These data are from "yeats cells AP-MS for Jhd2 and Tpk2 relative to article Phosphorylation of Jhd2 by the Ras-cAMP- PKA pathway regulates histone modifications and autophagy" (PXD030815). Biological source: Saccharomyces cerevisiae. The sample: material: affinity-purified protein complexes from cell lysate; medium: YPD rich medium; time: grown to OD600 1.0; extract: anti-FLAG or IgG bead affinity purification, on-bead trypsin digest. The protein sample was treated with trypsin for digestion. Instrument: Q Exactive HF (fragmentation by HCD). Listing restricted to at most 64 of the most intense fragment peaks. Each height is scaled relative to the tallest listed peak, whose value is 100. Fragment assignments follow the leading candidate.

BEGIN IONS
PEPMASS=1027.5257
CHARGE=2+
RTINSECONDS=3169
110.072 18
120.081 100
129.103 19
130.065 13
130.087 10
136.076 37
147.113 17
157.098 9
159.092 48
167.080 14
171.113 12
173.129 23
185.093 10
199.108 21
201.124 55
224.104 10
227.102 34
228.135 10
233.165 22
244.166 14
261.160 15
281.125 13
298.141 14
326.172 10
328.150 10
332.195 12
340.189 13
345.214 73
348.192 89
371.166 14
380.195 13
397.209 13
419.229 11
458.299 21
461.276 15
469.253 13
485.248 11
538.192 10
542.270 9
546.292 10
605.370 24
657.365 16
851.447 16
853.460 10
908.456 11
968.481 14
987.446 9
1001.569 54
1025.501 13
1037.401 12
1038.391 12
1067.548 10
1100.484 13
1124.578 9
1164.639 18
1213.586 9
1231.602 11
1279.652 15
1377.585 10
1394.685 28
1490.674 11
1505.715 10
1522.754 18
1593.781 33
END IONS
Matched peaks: 147.113 [y1], 345.214 [y3], 458.299 [y4], 605.370 [y5], 1001.569 [y9], 1164.639 [y10], 1279.652 [y11], 1394.685 [y12], 1522.754 [y13], 1593.781 [y14], 201.124 [b2], 348.192 [b3], 461.276 [b4], 129.103 [y1-H2O], 130.087 [y1-NH3], 1505.715 [y13-NH3], 173.129 [a2], 171.113 [int(AV)], 199.108 [int(PT)], 227.102 [int(PE)], 233.165 [int(LF-CO)], 261.160 [int(LF)], 298.141 [int(PEA)], 332.195 [int(FIA)], 397.209 [int(PEAV)], 657.365 [int(PEAVFL)], 120.081 [F immonium], 136.076 [Y immonium]
Best match: SLFIAQDDYPEAVFLPTK
How sure: 0.99
Modifications: none
Elemental formula: C97H144N20O29
Precursor error: -1.9 ppm
Share of listed intensity explained: 64%
Backbone bonds with an ion: 12 of 17
Protein match: Multifunctional protein URA2 (URA2, P07259)
Location: 1684-1701
Measured neutral mass: 2053.037 Da
Peptide ends: one end was not made by the enzyme
Stretches of unproven order: S1-L2, P10-V13, P16-T17